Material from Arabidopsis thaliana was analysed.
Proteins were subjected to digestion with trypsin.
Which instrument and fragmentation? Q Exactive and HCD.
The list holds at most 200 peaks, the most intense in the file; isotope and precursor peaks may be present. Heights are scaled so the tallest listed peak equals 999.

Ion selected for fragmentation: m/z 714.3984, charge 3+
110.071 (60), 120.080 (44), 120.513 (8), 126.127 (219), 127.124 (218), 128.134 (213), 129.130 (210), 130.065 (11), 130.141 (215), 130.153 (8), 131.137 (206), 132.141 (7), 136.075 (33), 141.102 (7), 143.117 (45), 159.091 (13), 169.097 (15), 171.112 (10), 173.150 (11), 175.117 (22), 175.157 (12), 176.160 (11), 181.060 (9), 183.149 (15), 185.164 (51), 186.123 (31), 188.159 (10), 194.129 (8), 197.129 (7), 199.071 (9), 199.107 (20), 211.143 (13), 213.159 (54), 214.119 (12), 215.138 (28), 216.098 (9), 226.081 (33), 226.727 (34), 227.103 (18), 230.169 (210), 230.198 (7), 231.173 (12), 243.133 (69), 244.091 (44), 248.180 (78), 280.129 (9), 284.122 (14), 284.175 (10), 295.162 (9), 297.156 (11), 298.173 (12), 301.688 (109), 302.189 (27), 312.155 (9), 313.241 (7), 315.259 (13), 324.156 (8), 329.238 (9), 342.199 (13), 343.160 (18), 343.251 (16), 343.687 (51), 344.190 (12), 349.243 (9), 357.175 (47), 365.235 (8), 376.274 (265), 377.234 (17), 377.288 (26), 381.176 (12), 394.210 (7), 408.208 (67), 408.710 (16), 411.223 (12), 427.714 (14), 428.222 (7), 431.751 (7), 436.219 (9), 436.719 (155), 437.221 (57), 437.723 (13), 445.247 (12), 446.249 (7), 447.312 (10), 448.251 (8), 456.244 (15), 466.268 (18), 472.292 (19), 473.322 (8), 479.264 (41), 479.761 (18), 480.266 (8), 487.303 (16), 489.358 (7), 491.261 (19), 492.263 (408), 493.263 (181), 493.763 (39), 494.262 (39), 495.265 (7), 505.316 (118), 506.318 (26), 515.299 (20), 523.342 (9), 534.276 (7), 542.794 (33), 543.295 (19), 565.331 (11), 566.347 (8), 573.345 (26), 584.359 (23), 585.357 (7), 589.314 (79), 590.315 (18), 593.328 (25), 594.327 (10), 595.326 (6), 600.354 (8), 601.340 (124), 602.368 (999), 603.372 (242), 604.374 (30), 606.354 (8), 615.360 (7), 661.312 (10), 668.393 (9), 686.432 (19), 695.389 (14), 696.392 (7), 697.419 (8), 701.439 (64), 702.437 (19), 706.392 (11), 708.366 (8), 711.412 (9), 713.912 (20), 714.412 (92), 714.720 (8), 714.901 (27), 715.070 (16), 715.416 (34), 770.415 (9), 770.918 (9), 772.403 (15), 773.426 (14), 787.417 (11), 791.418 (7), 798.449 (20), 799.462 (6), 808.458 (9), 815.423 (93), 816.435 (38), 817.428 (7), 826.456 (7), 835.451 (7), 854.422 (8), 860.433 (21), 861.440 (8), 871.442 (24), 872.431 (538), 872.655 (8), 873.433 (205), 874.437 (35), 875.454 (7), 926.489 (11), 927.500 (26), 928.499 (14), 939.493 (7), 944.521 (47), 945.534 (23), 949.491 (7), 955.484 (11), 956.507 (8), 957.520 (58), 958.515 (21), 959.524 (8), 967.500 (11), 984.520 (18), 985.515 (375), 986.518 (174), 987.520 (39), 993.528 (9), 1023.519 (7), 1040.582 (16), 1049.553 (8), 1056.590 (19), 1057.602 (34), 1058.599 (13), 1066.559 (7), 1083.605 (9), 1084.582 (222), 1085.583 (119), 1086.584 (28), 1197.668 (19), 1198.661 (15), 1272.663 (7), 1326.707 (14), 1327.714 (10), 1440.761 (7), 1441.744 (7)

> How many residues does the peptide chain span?
15 amino acid residues.

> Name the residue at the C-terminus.
That is lysine (K).

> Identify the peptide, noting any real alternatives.
[+229.1629]-FDPPEGIVIENVPEK[+229.1629] [99%]

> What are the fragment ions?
[(376.274, "y1"), (505.316, "y2"), (602.368, "y3"), (301.688, "y3 2+"), (701.439, "y4"), (944.521, "y6"), (1057.602, "y7"), (377.234, "b1"), (492.263, "b2"), (589.314, "b3"), (872.431, "b6"), (985.515, "b7"), (1084.582, "b8"), (1197.668, "b9"), (1326.707, "b10"), (1440.761, "b11"), (487.303, "y2-H2O"), (584.359, "y3-H2O"), (798.449, "y5-NH3"), (927.500, "y6-NH3"), (1040.582, "y7-NH3"), (854.422, "b6-H2O"), (967.500, "b7-H2O"), (349.243, "a1"), (957.520, "a7"), (1056.590, "a8"), (143.117, "int. GI-CO"), (171.112, "int. GI"), (185.164, "int. IV-CO"), (186.123, "int. NV-CO"), (197.129, "int. VP"), (199.107, "int. PE-CO"), (213.159, "int. IV"), (214.119, "int. NV"), (215.138, "int. IE-CO"), (216.098, "int. EN-CO"), (226.081, "int. EN-H2O"), (227.103, "int. PE"), (243.133, "int. IE"), (244.091, "int. EN"), (284.122, "int. PEG"), (324.156, "int. PPE"), (342.199, "int. VIE"), (343.160, "int. ENV"), (357.175, "int. IEN"), (381.176, "int. PPEG"), (456.244, "int. VIEN"), (494.262, "int. PPEGI"), (593.328, "int. PPEGIV"), (120.080, "immonium F"), (230.169, "intact tag"), (126.127, "tag reporter"), (127.124, "tag reporter"), (128.134, "tag reporter"), (129.130, "tag reporter"), (130.141, "tag reporter"), (131.137, "tag reporter"), (132.141, "tag reporter M+1"), (231.173, "intact tag M+1"), (302.189, "y3 2+ M+1"), (493.263, "b2 M+1"), (495.265, "int. PPEGI M+1"), (506.318, "y2 M+1"), (585.357, "y3-H2O M+1"), (590.315, "b3 M+1"), (594.327, "int. PPEGIV M+1"), (595.326, "int. PPEGIV M+2"), (603.372, "y3 M+1"), (604.374, "y3 M+2"), (702.437, "y4 M+1"), (799.462, "y5-NH3 M+1"), (873.433, "b6 M+1"), (874.437, "b6 M+2"), (875.454, "b6 M+3"), (928.499, "y6-NH3 M+1"), (945.534, "y6 M+1"), (958.515, "a7 M+1"), (959.524, "a7 M+2"), (986.518, "b7 M+1"), (987.520, "b7 M+2"), (1058.599, "y7 M+1"), (1085.583, "b8 M+1"), (1086.584, "b8 M+2"), (1198.661, "b9 M+1"), (1327.714, "b10 M+1"), (1441.744, "b11 M+1")]